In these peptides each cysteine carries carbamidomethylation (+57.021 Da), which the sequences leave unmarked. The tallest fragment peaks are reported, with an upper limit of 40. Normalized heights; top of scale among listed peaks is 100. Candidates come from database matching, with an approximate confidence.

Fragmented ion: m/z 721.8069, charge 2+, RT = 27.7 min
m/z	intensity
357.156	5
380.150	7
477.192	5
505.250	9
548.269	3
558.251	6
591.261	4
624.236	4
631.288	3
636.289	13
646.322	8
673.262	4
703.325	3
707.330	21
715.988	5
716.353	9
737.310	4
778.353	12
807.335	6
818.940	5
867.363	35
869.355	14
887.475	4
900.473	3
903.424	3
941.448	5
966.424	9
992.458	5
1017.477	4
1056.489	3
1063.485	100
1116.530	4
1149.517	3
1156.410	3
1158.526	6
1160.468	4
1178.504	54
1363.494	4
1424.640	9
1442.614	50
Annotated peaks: 505.25 = y4 | 636.29 = y5 | 707.33 = y6 | 867.36 = y7 | 966.42 = y8 | 1063.49 = y9 | 1178.50 = y10 | 380.15 = b3 | 477.19 = b4 | 807.34 = b7 | 558.25 = b5-H2O | 1442.61 = parent | 357.16 = int(PVC)
Peptide: TYDPVCAMACVR
Estimated probability: 0.99
Theoretical neutral mass: 1441.6152 Da
Matched intensity: 70%
Species: Periconia digitata
Residues whose order the peaks leave open: T1-Y2, A9-R12

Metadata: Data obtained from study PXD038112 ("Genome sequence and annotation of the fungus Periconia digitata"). The specimen is from Periconia digitata. Conditions of this sample: strain: Y3 (CNCM I-4278); material: mycelium. The peptides come from proteins digested with trypsin. MS instrument: timsTOF Pro.